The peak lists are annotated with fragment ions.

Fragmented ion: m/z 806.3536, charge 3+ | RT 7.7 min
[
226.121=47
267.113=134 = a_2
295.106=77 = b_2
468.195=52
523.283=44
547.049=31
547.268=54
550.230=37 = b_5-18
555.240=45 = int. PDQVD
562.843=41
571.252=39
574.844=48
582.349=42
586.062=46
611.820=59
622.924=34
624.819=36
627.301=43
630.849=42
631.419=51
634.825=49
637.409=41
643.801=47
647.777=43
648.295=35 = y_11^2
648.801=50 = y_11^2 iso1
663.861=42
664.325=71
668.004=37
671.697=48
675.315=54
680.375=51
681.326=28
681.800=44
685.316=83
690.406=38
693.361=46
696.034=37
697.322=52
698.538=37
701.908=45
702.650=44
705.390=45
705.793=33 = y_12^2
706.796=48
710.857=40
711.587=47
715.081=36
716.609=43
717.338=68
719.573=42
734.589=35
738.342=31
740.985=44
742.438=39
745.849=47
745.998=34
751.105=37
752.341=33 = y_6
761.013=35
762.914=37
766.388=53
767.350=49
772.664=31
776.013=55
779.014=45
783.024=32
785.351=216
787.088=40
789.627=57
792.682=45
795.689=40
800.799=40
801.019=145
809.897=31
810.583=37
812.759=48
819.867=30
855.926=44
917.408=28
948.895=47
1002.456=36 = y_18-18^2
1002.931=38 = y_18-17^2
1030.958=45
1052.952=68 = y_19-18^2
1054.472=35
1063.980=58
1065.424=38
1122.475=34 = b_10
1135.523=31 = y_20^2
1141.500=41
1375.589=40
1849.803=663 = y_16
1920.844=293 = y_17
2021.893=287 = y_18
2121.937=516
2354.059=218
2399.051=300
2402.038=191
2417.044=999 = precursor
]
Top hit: M(+15.99)FTTAPDQVDKDNADFQESNK
Conf.: 90%
Lower-ranked matches: none close
Modified residues: oxidation on M1
Calculated mass: 2416.0489 Da
Error: -4.1 ppm
Share of listed intensity explained: 37%
Bond coverage: 8 of 20
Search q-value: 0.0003
Order not fixed by the main ion series: P6-V9, K11-D15, F16-K21

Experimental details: Proteins were digested with trypsin.